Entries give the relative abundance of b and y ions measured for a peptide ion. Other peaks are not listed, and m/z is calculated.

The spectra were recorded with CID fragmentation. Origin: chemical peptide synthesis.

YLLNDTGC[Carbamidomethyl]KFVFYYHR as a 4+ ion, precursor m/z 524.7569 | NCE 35
277.155	6	b2
393.190	2	y5++
442.724	1	y6++
459.557	1	y10+++
475.241	3	y3
493.240	4	y11+++
504.282	2	b4
516.259	6	y7++
569.596	10	y13+++
606.790	1	b10++
607.291	100	y14+++
619.309	2	b5
638.305	3	y4
644.986	7	y15+++
656.324	3	b11++
688.832	1	y10++
729.858	1	b12++
739.356	2	y11++
785.373	3	y5
796.869	3	y12++
853.891	1	y13++

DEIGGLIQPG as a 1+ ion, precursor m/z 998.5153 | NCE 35
584.340	2	y6
585.288	12	b6
641.362	2	y7
698.372	37	b7
754.446	2	y8
826.430	100	b8
883.488	2	y9
923.483	11	b9

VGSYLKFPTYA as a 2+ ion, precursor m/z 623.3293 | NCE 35
244.129	5	b3
253.118	29	y2
354.166	2	y3
363.695	2	y6++
407.193	8	b4
420.237	1	y7++
446.750	6	b8++
451.219	48	y4
497.274	6	b9++
501.768	19	y8++
520.277	51	b5
545.284	14	y9++
573.795	7	y10++
578.805	100	b10++
598.287	48	y5
648.372	27	b6
726.382	91	y6
795.440	55	b7
839.466	71	y7
892.493	7	b8
993.540	68	b9
1002.529	45	y8
1089.562	12	y9
1146.583	8	y10
1156.604	2	b10

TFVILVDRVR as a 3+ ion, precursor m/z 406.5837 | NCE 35
249.123	10	b2
348.192	2	b3
379.238	3	y6++
435.780	16	y7++
485.314	100	y8++
558.848	3	y9++

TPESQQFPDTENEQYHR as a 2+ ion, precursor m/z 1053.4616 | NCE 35
312.178	1	y2
475.241	4	y3
543.241	3	b5
603.300	7	y4
671.299	6	b6
718.315	2	y11++
732.342	3	y5
782.345	4	y12++
818.368	13	b7
846.385	15	y6
889.890	35	y14++
954.411	20	y15++
975.428	6	y7
1002.938	9	y16++
1030.448	17	b9
1076.476	33	y8
1131.495	1	b10
1191.503	4	y9
1260.538	2	b11
1288.555	100	y10
1374.581	1	b12
1435.624	28	y11
1503.623	1	b13
1563.682	6	y12
1631.682	1	b14
1778.773	3	y14
1794.745	1	b15
1931.804	4	b16

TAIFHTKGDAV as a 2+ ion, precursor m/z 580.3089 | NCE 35
173.092	17	b2
189.123	7	y2
286.176	38	b3
304.150	1	y3
336.179	2	b6++
361.172	3	y4
364.190	28	y7++
400.227	5	b7++
428.737	18	b8++
433.245	17	b4
437.725	54	y8++
486.251	38	b9++
489.267	22	y5
494.267	91	y9++
521.769	69	b10++
529.785	31	y10++
570.303	20	b5
590.314	49	y6
671.351	15	b6
727.373	95	y7
799.446	22	b7
856.468	11	b8
874.442	100	y8
971.495	16	b9
987.526	16	y9
1042.532	5	b10

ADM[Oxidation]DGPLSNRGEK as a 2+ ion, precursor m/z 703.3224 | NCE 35
333.177	3	y3
334.107	3	b3
449.134	38	b4
479.259	53	y9++
489.278	3	y4
506.155	6	b5
536.773	6	y10++
603.208	12	b6
610.290	100	y11++
630.270	9	b12++
667.804	12	y12++
690.353	31	y6
803.437	9	y7
900.490	12	y8
957.511	91	y9
1072.538	9	y10
1073.468	9	b10
1259.532	6	b12

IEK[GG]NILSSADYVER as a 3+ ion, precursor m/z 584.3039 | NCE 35
175.119	3	y1
243.134	12	b2
300.161	1	b4++
304.162	11	y2
341.164	3	y5++
356.703	10	b5++
376.682	12	y6++
403.230	26	y3
413.245	81	b6++
420.198	11	y7++
456.761	24	b7++
463.714	42	y8++
485.272	5	b3
500.277	17	b8++
520.256	15	y9++
535.796	30	b9++
566.293	47	y4
576.798	3	y10++
593.309	4	b10++
599.315	5	b4
633.820	2	y11++
674.841	16	b11++
681.320	100	y5
712.399	34	b5
724.375	13	b12++
752.357	36	y6
754.889	22	y12++
788.896	12	b13++
819.410	5	y13++
825.483	30	b6
839.389	27	y7
912.515	8	b7
926.421	83	y8
999.547	1	b8
1039.505	2	y9